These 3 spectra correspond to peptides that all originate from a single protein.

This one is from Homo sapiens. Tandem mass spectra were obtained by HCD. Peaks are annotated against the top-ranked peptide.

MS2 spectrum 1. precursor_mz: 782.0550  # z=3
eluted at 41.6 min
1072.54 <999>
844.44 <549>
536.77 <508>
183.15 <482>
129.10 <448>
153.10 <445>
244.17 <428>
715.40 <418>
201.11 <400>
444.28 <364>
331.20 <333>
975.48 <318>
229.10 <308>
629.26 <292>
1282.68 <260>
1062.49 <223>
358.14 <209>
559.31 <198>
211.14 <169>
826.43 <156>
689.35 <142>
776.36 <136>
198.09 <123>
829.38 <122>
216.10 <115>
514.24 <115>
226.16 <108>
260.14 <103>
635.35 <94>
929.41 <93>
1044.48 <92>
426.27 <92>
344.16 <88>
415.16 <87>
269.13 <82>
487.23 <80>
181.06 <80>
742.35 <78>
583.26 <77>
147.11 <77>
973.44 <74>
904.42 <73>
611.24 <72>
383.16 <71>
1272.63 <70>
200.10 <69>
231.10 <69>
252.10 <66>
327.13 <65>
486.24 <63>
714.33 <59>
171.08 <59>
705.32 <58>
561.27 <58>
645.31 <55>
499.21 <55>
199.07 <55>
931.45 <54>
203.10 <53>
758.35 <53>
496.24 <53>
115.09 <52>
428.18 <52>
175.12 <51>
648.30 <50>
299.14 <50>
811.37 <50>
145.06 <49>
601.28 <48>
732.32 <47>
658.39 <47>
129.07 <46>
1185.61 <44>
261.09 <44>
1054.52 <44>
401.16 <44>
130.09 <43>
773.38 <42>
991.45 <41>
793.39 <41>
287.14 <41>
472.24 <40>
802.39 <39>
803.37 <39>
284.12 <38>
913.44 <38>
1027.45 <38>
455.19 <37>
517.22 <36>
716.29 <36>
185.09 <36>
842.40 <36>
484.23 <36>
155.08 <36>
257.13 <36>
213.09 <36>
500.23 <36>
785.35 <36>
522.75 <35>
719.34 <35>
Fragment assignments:
1072.54 y10
844.44 y8
536.77 y10^2
183.15 internal PL-28
129.10 y1-18
244.17 y2
715.40 y7
201.11 internal PM-28
444.28 y4
331.20 y3
975.48 y9
229.10 internal PM
629.26 internal PMEGVD
1282.68 y12
1062.49 b11
358.14 internal PME
559.31 y5
211.14 internal PL
826.43 y8-18
776.36 b8
198.09 internal QS-18
216.10 internal QS
226.16 y2-18
260.14 b2
1044.48 b11-18
426.27 y4-18
344.16 b7-18^2
269.13 internal AQS-18
487.23 b10-18^2
742.35 b15-17^2
147.11 y1
973.44 b10-18
904.42 b9
1272.63 b13
200.10 internal AQ
231.10 internal TE
705.32 b7
561.27 b5
203.10 internal TE-28
758.35 b8-18
496.24 b10^2
648.30 b6
145.06 internal SG
129.07 internal GA
1185.61 y11
261.09 internal ME
1054.52 y10-18
130.09 y1-17
991.45 b10
287.14 internal AQS
185.09 internal SP
257.13 internal GAQ
213.09 internal TE-18
522.75 b11-18^2
Putative peptide: MKATESGAQSAPLPMEGVDISPK - almost certain, 99%

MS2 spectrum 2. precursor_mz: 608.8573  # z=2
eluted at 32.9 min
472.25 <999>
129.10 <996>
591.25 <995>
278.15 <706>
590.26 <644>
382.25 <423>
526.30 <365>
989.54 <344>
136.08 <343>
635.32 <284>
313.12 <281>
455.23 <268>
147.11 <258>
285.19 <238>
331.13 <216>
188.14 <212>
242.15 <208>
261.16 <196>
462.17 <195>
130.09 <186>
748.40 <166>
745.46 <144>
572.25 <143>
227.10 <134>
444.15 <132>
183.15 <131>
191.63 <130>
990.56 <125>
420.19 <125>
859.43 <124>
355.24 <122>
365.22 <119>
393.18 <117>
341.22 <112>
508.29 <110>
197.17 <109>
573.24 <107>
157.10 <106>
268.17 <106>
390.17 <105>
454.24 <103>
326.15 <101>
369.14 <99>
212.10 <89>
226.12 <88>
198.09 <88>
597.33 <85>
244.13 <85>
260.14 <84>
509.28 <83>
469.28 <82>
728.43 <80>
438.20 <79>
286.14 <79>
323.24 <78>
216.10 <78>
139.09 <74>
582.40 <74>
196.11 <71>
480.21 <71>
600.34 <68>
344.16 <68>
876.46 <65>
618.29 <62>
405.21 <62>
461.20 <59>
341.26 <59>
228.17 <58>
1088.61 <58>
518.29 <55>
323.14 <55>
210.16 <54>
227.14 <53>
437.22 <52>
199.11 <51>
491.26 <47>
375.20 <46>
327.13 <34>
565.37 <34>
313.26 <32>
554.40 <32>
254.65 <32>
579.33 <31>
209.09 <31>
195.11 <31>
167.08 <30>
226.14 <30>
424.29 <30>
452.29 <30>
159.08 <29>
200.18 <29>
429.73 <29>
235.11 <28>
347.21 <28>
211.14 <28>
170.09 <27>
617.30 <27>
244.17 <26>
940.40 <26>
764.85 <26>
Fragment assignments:
472.25 y4
129.10 y1-18
989.54 y8
136.08 imm(Y)
635.32 y5
455.23 y4-17
147.11 y1
261.16 y2
130.09 y1-17
748.40 y6
745.46 b6
859.43 y7-17
355.24 internal LQL
341.22 internal VLQ
454.24 y4-18
326.15 internal PNN
244.13 y2-17
728.43 b6-17
323.24 b3-18
582.40 b5
600.34 parent-17^2
876.46 y7
618.29 y5-17
405.21 internal QLY
341.26 b3
228.17 b2
1088.61 y9
210.16 b2-18
375.20 y3
565.37 b5-17
313.26 a3
554.40 a5
452.29 b4-17
200.18 a2
211.14 b2-17
Putative peptide: KVLQLYPNNK - almost certain, 99%

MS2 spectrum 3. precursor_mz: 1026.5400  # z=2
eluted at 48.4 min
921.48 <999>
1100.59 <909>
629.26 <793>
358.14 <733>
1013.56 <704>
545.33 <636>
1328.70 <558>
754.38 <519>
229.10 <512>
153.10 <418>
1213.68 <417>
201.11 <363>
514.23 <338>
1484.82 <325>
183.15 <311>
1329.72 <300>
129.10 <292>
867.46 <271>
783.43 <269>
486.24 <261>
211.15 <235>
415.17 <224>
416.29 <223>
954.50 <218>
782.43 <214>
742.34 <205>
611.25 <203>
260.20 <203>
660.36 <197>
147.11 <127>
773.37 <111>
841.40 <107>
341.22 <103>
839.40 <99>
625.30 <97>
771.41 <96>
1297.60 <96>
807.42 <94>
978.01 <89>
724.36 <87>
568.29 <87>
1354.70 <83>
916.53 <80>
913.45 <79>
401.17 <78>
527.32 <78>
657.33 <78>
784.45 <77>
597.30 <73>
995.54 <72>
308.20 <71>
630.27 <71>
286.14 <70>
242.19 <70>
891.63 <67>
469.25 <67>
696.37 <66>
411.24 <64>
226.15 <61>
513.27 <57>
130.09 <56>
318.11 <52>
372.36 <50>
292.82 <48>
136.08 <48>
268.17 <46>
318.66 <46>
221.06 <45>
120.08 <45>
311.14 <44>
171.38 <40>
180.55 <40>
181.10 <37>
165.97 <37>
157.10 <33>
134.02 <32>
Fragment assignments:
921.48 y17^2
1100.59 y10
629.26 internal PMEGVD
358.14 internal PME
1013.56 y9
545.33 y5
1328.70 y12
754.38 b14^2
229.10 internal PM
1213.68 y11
201.11 internal PM-28
514.23 internal PMEGV
1484.82 y14
183.15 a2
129.10 y1-18
211.15 b2
415.17 internal PMEG
416.29 y4
260.20 y2
660.36 y6
147.11 y1
839.40 b8
625.30 b6
807.42 y15^2
978.01 y18^2
724.36 b7
568.29 b5
916.53 y8
401.17 internal EGVD
527.32 y5-18
995.54 y9-18
308.20 b3
286.14 internal EGV
242.19 y2-18
469.25 internal PKQD
226.15 internal PK
130.09 y1-17
318.11 internal MEG
157.10 internal GV
Putative peptide: PLPMEGVDISPKQDEGVLK - almost certain, 99%

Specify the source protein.
Peptidyl-prolyl cis-trans isomerase FKBP4 (FKBP4, Q02790).

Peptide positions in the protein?
MKATESGAQSAPLPMEGVDISPK (6-28), PLPMEGVDISPKQDEGVLK (17-35), KVLQLYPNNK (378-387).

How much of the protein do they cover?
Coverage by residue: 40 of 459 (9%).